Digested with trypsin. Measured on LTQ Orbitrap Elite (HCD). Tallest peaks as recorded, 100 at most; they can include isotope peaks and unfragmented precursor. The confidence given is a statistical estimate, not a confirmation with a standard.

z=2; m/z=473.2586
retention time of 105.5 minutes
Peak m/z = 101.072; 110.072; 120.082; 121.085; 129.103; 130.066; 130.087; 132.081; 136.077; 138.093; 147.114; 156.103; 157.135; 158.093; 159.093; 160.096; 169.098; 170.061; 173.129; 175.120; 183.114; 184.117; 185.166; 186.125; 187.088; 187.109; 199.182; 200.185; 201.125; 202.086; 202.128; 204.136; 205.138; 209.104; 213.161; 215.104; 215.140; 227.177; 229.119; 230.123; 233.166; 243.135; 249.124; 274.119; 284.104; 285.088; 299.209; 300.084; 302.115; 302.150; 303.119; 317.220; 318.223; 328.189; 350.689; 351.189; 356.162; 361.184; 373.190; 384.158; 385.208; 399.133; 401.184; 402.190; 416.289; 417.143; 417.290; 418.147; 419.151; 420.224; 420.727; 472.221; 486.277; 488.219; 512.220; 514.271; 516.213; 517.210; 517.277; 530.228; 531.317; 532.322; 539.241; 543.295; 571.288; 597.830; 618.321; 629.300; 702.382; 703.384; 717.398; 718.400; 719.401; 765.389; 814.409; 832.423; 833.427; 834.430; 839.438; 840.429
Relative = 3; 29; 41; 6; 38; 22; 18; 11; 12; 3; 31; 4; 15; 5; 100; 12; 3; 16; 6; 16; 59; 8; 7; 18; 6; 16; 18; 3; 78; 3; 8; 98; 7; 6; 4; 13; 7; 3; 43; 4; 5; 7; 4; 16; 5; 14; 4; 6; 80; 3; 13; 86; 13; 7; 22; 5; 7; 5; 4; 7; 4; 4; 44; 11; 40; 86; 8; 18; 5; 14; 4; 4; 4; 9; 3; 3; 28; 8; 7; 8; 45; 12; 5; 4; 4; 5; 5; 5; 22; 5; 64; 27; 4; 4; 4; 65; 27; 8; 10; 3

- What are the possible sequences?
  LDWDVLGK (prob. 99%)

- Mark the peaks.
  {"147.114": "y1+", "204.136": "y2+", "317.220": "y3+", "416.289": "y4+", "531.317": "y5+", "717.398": "y6+", "832.423": "y7+", "229.119": "b2+", "530.228": "b4+", "629.300": "b5+", "129.103": "y1-H2O+", "130.087": "y1-NH3+", "186.125": "y2-H2O+", "187.109": "y2-NH3+", "299.209": "y3-H2O+", "350.689": "y6-NH3++", "814.409": "y7-H2O+", "512.220": "b4-H2O+", "201.125": "a2+", "185.166": "int(VL-CO)", "213.161": "int(VL)", "215.104": "int(DV)", "274.119": "int(DW-CO)", "302.115": "int(DW)", "328.189": "int(DVL)", "385.208": "int(DVLG)", "401.184": "int(WDV)", "417.143": "int(DWD)", "514.271": "int(WDVL)", "516.213": "int(DWDV)", "159.093": "imm. W", "160.096": "imm. W 13C", "202.128": "a2+ 13C", "205.138": "y2+ 13C", "230.123": "b2+ 13C", "303.119": "int(DW) 13C", "318.223": "y3+ 13C", "351.189": "y6-NH3++ 13C", "402.190": "int(WDV) 13C", "417.290": "y4+ 13C", "418.147": "int(DWD) 13C", "419.151": "int(DWD) 13C2", "532.322": "y5+ 13C", "718.400": "y6+ 13C", "719.401": "y6+ 13C2", "833.427": "y7+ 13C", "834.430": "y7+ 13C2"}

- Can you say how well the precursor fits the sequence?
  Calc. m/z 473.2556, error +6.2 ppm.

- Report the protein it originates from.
  NADH dehydrogenase [ubiquinone] iron-sulfur protein 4, mitochondrial (CAALFM_C101010WA, A0A1D8PCD3), residues 75 to 82.

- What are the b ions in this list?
  b2, b4 and b5.